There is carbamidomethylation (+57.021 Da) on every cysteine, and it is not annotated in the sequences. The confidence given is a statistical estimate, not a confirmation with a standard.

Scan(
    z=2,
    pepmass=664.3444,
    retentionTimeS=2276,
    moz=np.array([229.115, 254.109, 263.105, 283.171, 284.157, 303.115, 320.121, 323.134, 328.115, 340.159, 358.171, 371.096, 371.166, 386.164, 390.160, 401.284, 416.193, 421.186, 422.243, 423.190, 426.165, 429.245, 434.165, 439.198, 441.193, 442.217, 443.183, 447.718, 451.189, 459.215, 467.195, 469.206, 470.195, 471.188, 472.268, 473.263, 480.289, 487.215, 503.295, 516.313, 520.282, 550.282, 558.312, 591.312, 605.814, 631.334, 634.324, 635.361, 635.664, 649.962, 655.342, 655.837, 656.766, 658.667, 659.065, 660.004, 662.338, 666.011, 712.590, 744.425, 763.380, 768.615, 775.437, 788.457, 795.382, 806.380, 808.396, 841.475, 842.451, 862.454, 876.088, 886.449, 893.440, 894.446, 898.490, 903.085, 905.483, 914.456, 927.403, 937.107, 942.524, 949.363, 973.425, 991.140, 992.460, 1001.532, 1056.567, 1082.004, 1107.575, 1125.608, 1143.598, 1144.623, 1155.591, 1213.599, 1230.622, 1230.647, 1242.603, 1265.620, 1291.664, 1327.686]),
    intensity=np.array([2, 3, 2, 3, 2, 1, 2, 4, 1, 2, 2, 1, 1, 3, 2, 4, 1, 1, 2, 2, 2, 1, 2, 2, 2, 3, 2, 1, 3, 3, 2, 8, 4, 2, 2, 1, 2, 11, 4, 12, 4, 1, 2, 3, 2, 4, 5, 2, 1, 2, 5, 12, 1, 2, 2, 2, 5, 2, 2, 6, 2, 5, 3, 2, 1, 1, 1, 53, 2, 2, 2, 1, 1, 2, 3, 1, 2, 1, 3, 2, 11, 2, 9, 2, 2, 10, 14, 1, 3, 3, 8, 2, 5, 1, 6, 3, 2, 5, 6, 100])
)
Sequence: PSSNTPLDDLIR 0.99
Modifications: none
Formula: C56H94N16O21
Monoisotopic mass: 1326.6779 Da
Protein match: ABC transporter, ATP-binding protein cydC (cydC, A0A0H3C4M4)
Protein positions: 2-13
Protein's organism: Caulobacter vibrioides
Observed mass: 1326.674 Da
Fragment annotation:
401.28 → y3
516.31 → y4
631.33 → y5
744.43 → y6
841.48 → y7
942.52 → y8
1056.57 → y9
1143.60 → y10
1230.62 → y11
386.16 → b4
487.22 → b5
927.40 → b9
1213.60 → y11-NH3
469.21 → b5-H2O
358.17 → a4
459.22 → a5
655.34 → prec-H2O++
655.84 → prec-NH3++
1327.69 → prec
390.16 → int. SSNT

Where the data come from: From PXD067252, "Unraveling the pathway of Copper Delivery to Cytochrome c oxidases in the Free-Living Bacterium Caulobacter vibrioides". Source organism: Caulobacter vibrioides NA1000. Digestion protease: trypsin. MS instrument: timsTOF Pro.